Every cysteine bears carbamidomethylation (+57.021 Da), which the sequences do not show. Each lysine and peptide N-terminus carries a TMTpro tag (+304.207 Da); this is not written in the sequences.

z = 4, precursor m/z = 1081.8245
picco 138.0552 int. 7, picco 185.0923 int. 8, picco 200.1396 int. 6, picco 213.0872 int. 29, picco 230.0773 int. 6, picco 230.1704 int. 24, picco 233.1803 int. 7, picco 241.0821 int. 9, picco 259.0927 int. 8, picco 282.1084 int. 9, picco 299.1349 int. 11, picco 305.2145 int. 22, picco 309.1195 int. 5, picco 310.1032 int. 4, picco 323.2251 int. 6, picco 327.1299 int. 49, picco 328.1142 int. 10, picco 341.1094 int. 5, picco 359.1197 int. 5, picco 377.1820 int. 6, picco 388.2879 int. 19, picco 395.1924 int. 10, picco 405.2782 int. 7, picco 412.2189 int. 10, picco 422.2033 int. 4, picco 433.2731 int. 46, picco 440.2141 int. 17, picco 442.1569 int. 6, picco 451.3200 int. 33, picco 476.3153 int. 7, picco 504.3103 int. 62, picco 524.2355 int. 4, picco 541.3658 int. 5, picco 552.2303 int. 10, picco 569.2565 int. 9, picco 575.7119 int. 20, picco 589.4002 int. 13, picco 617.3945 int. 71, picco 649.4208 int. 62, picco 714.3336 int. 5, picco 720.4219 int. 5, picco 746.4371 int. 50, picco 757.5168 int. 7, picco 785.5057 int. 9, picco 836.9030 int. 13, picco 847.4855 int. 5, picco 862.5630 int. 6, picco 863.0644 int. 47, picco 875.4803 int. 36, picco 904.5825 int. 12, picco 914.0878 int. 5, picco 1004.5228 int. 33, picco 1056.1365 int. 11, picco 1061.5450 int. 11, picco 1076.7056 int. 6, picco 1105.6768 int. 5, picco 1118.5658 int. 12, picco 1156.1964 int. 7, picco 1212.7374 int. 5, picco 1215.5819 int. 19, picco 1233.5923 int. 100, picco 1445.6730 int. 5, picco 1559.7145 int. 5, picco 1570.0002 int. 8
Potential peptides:
1. QAIEEEGGDPDNIELTVSTDT[+79.9663]PNKKPTK as its M+1 isotope | 85%
2. QAIEEEGGDPDNIELTVS[+79.9663]TDTPNKKPTK as its M+1 isotope | 10%
The peaks do not settle the modification site.
Formula: C159[13C]28H309N38[15N]8O66P
Calculated mass: 4322.2677 Da
Bond coverage: 16 of 27
Source protein: SAFB-like transcription modulator (Sltm, Q8CH25)
Location: 54-81
Residues the ladder does not order: P10-D11, I13-T21, P22-N23, P26-T27
Fragment ions under the best match:
picco 138.0552 int. 7 = ?, picco 185.0923 int. 8 = internal DP-CO, picco 200.1396 int. 6 = ?, picco 213.0872 int. 29 = internal DP, picco 230.0773 int. 6 = internal DN, picco 230.1704 int. 24 = ?, picco 233.1803 int. 7 = ?, picco 241.0821 int. 9 = internal EE-H2O, picco 259.0927 int. 8 = internal EE, picco 282.1084 int. 9 = ?, picco 299.1349 int. 11 = ?, picco 305.2145 int. 22 = tag ion, picco 309.1195 int. 5 = ?, picco 310.1032 int. 4 = ?, picco 323.2251 int. 6 = ?, picco 327.1299 int. 49 = internal PDN, picco 328.1142 int. 10 = internal DPD, picco 341.1094 int. 5 = ?, picco 359.1197 int. 5 = internal EGGD, picco 377.1820 int. 6 = ?, picco 388.2879 int. 19 = ?, picco 395.1924 int. 10 = ?, picco 405.2782 int. 7 = a1, picco 412.2189 int. 10 = ?, picco 422.2033 int. 4 = ?, picco 433.2731 int. 46 = b1, picco 440.2141 int. 17 = internal PDNI, picco 442.1569 int. 6 = internal DPDN, picco 451.3200 int. 33 = y1, picco 476.3153 int. 7 = a2, picco 504.3103 int. 62 = b2, picco 524.2355 int. 4 = ?, picco 541.3658 int. 5 = y4++, picco 552.2303 int. 10 = ?, picco 569.2565 int. 9 = internal PDNIE, picco 575.7119 int. 20 = y7+++, picco 589.4002 int. 13 = a3, picco 617.3945 int. 71 = b3, picco 649.4208 int. 62 = y3, picco 714.3336 int. 5 = ?, picco 720.4219 int. 5 = ?, picco 746.4371 int. 50 = b4, picco 757.5168 int. 7 = y5++, picco 785.5057 int. 9 = ?, picco 836.9030 int. 13 = ?, picco 847.4855 int. 5 = a5, picco 862.5630 int. 6 = ?, picco 863.0644 int. 47 = y7++, picco 875.4803 int. 36 = b5, picco 904.5825 int. 12 = y8-H3PO4++, picco 914.0878 int. 5 = ?, picco 1004.5228 int. 33 = b6, picco 1056.1365 int. 11 = y11-H3PO4++, picco 1061.5450 int. 11 = b7, picco 1076.7056 int. 6 = internal PNKK, picco 1105.6768 int. 5 = y12-H3PO4++, picco 1118.5658 int. 12 = b8, picco 1156.1964 int. 7 = y13-H3PO4++, picco 1212.7374 int. 5 = y14-H3PO4++, picco 1215.5819 int. 19 = b9-H2O, picco 1233.5923 int. 100 = b9, picco 1445.6730 int. 5 = b11, picco 1559.7145 int. 5 = b12, picco 1570.0002 int. 8 = ?

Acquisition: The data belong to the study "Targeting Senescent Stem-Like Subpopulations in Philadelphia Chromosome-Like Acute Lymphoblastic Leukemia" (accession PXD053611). The sample was taken from Mus musculus. Recorded for this sample: run type: fraction series; material: leukemia cells from xenograft; health: CRLF2-rearranged Ph-like B-cell acute lymphoblastic leukemia; treatment: ruxolitinib in vivo; extract: TiO2 phosphopeptide enrichment; mixed channels: ruxolitinib 0, 3, 7, 28, 56 days in two xenograft models; fraction: 14. Enzyme: trypsin. Tandem mass spectra were obtained on Q Exactive HF by means of HCD fragmentation.